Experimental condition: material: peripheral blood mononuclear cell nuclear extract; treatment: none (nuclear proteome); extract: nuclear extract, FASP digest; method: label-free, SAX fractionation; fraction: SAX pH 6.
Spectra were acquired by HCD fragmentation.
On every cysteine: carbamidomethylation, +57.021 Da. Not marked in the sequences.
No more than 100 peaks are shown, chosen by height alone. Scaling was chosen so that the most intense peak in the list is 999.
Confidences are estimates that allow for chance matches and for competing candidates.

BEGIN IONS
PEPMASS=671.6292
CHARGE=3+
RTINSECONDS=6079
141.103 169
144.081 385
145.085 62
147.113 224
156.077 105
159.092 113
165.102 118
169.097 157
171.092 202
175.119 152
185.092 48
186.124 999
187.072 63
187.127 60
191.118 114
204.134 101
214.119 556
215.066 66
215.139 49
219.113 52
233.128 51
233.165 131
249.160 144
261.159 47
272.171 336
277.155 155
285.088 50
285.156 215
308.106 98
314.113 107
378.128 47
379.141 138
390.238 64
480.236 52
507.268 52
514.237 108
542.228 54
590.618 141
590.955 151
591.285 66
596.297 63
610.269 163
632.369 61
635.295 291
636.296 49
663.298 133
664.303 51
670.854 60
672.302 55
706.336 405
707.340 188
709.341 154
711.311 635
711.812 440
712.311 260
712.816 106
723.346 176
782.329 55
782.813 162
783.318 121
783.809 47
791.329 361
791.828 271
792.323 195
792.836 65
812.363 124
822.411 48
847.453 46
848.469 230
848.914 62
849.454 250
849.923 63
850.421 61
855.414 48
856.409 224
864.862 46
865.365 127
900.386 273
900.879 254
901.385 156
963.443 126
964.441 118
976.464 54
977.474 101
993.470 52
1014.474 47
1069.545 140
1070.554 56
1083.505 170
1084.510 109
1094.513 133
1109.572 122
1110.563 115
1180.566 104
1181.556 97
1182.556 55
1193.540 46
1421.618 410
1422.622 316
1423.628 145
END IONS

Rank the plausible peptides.
NVAFCPDDTHFVSSSSDK
Probability correct: 99%

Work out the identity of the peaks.
147.113,y1
610.269,y6
709.341,y7
856.409,y8
993.470,y9
1094.513,y10
1421.618,y13
711.311,y13++
791.329,y14++
864.862,y15++
900.386,y16++
214.119,b2
285.156,b3
782.329,y14-H2O++
782.813,y14-NH3++
186.124,a2
379.141,int(AFC)
187.127,a2 isotope
711.812,y13++ isotope
712.311,y13++ 2nd isotope
712.816,y13++ 3rd isotope
783.318,y14-NH3++ isotope
791.828,y14++ isotope
792.323,y14++ 2nd isotope
1422.622,y13 isotope
1423.628,y13 2nd isotope

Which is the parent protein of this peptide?
Superkiller complex protein 8 (SKIC8, Q9GZS3), residues 237 to 254.

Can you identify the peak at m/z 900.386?
m/z 900.386 corresponds to y16++, i.e. the last 16 residues (AFCPDDTHFVSSSSDK), charge 2+.